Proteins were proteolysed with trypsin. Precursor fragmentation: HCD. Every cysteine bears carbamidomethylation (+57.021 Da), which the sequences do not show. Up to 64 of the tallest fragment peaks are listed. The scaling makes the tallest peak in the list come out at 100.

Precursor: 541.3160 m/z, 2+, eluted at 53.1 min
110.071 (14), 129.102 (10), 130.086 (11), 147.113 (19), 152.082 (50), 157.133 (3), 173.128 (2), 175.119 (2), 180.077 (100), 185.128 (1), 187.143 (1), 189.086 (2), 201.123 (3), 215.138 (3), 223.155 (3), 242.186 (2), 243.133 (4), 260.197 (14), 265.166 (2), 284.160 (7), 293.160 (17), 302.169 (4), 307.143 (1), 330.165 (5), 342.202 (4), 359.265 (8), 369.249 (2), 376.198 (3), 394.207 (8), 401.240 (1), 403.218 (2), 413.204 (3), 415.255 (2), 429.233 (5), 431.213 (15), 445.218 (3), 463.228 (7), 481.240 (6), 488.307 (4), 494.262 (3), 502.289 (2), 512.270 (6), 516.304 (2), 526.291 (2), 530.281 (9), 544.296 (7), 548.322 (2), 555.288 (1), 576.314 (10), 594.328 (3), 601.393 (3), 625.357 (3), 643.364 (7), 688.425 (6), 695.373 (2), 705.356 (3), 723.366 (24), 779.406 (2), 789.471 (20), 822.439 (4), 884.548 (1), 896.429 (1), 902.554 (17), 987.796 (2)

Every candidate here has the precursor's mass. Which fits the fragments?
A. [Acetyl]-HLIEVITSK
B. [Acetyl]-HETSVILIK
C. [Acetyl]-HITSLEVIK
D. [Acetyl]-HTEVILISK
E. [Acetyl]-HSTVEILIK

C. Matches among the b and y ions: 5 for A, 5 for B, 15 for C, 3 for D and 5 for E.

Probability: 99%
Identified fragments:
110.071 immonium H
129.102 y1-H2O
130.086 y1-NH3
147.113 y1
152.082 a1
173.128 int SL-CO
180.077 b1
187.143 int IT-CO
189.086 int TS
201.123 int SL
215.138 int IT
242.186 y2-H2O
243.133 int LE
260.197 y2
265.166 a2
284.160 int ITS-H2O
293.160 b2
302.169 int ITS
330.165 int SLE
342.202 int LEV
359.265 y3
376.198 b3-H2O
394.207 b3
415.255 int ITSL
429.233 int SLEV
431.213 int TSLE
463.228 b4-H2O
481.240 b4
488.307 y4
576.314 b5-H2O
594.328 b5
601.393 y5
688.425 y6
695.373 a6
705.356 b6-H2O
723.366 b6
789.471 y7
822.439 b7
884.548 y8-H2O
902.554 y8